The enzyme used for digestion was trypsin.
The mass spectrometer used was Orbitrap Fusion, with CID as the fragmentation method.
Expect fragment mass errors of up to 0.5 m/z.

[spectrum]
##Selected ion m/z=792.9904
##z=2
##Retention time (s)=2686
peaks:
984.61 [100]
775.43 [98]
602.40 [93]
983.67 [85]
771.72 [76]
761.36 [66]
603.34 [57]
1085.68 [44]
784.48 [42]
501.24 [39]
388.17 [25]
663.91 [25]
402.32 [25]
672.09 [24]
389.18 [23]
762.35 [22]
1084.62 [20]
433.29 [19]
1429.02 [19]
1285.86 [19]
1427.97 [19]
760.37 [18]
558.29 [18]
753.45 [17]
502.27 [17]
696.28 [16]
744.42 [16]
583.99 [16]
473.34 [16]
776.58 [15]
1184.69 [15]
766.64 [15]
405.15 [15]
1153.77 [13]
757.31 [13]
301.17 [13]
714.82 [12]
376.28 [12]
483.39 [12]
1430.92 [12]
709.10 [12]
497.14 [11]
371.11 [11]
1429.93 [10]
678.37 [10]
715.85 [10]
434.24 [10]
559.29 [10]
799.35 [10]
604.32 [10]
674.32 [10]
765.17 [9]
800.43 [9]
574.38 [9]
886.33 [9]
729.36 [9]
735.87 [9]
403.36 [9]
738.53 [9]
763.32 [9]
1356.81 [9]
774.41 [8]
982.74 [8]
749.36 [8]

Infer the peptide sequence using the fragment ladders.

The precursor m/z of 792.9904 at charge 2+ translates to a neutral mass of 1583.966 Da.

y ladder, read from the C-terminal end, beginning with water plus a proton (19.018):
y1 376.28: +357.26 = K(+229.16)
y2 433.29: +57.01 = G
y ion 799.35: +366.06 = an open gap
y ion 886.33: +86.98 = S
y ion 983.67: +97.34 = P
y ion 1084.62: +100.95 = T
What is left from the last y ion to MH+: 500.35 = a gap consistent with D + R, after taking off the terminal +229.16

b series, N-terminal end first, starting from the mass of a proton (1.007):
b1 301.17: +300.16 = A with the terminal +229.16
b2 402.32: +101.15 = T
b3 501.24: +98.92 = V
b4 602.40: +101.16 = T
b ion 982.74: +380.34 = an open gap
Gap between the last b ion and the whole peptide (MH+, less water): 584.22 = an open gap

Given the precursor mass, the b ion at 982.74 and the y ion at 799.35 break bonds that are 196.11 apart: a gap consistent with P + V
Given the precursor mass, the b ion at 982.74 and the y ion at 433.29 break bonds that are 169.95 apart: a gap consistent with A + V, or G + L/I

Combined: [+229.1629]-ATVTPS{196.11}{169.95}GK[+229.1629]. These steps give only the mass of each gap.

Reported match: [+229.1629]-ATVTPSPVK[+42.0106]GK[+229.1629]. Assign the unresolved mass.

Gap 196.11 -> PV (196.121)
Gap 169.95 -> K[+42.0106] (170.106)
Calculated mass 1583.965 Da; observed 1583.966 Da.

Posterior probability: 99%
Matched peaks:
301.17 → b1+
376.28 → y1+
402.32 → b2+
403.36 → b2+ M+1
433.29 → y2+
473.34 → a3+
483.39 → b3-H2O+
501.24 → b3+
502.27 → b3+ M+1
574.38 → a4+
602.40 → b4+
799.35 → y5+
886.33 → y6+
982.74 → b8+
983.67 → y7+
1084.62 → y8+